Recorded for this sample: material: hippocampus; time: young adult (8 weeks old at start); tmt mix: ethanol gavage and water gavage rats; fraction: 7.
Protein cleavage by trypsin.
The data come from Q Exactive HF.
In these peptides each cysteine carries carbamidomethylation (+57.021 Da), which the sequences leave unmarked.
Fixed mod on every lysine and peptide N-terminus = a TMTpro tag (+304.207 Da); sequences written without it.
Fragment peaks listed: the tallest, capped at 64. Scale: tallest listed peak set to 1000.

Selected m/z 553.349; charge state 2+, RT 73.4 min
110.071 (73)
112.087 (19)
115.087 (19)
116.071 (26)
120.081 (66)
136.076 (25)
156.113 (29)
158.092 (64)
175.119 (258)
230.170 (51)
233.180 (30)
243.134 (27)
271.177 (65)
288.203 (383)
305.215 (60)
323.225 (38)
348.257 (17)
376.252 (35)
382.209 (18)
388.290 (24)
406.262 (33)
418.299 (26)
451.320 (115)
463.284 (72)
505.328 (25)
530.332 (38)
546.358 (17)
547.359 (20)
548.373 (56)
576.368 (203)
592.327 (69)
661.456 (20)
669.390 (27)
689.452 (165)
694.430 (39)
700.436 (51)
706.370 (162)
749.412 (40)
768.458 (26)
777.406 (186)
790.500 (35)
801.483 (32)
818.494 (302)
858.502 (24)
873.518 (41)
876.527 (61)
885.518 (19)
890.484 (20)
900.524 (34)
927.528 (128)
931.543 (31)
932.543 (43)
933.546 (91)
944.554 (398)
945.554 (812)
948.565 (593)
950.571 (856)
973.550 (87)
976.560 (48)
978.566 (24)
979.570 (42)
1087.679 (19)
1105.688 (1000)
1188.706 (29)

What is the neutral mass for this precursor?
The neutral mass is 1104.683 Da, from (m/z − 1.00728) × 2.

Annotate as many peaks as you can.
{"y1 +R": 175.12, "y2 +L": 288.20, "y4 +LE": 530.33, "y6 +GL": 700.44, "b1 +T": 406.26, "b2 +G": 463.28, "b3 +L": 576.37, "b4 +L": 689.45, "b5 +E": 818.49, "y1-NH3": 158.09, "y2-NH3": 271.18, "a3": 548.37, "a4": 661.46, "a5": 790.50, "precursor": 1105.69, "imm. R-NH3": 112.09, "tag ion": 305.22}

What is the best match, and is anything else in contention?
TGLLELR (prob. 0.99)

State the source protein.
Alpha-1-syntrophin (Snta1, A0A8J8Y1B9), residues 10 to 16.